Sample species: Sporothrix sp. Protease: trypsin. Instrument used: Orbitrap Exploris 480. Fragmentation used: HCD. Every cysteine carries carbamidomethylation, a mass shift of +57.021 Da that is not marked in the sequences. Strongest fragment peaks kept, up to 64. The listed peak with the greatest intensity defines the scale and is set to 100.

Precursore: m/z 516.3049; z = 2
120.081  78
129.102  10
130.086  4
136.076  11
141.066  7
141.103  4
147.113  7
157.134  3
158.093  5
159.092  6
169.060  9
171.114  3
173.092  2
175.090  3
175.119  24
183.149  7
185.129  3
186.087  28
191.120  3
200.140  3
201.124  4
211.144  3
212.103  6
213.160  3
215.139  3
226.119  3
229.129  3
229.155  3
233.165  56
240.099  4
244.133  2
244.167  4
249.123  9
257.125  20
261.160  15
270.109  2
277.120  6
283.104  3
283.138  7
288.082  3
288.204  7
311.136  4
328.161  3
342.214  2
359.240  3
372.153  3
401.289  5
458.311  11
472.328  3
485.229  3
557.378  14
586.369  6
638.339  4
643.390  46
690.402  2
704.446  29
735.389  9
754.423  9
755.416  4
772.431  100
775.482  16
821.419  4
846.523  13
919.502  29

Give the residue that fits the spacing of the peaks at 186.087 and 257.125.
Here the gap is 71.038, a match for alanine (A) with its residue mass of 71.037.

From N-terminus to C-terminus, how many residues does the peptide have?
It contains 10 residues.

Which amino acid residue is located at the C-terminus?
That is arginine (R).

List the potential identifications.
1. ANAAFVVLAR [99%]

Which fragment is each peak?
imm F 120.081, y(6)+ 704.446, b(2)+ 186.087, y(1)+ 175.119, b(3)+ 257.125, y(7)+ 775.482, y(5)+ 557.378, y(8)+ 846.523, y(4)+ 458.311, b(2)-NH3+ 169.060, a(2)+ 158.093, b(4)-NH3+ 311.136, b(3)-NH3+ 240.099, y(3)+ 359.240, a(3)+ 229.129, b(4)+ 328.161, y(3)-NH3+ 342.214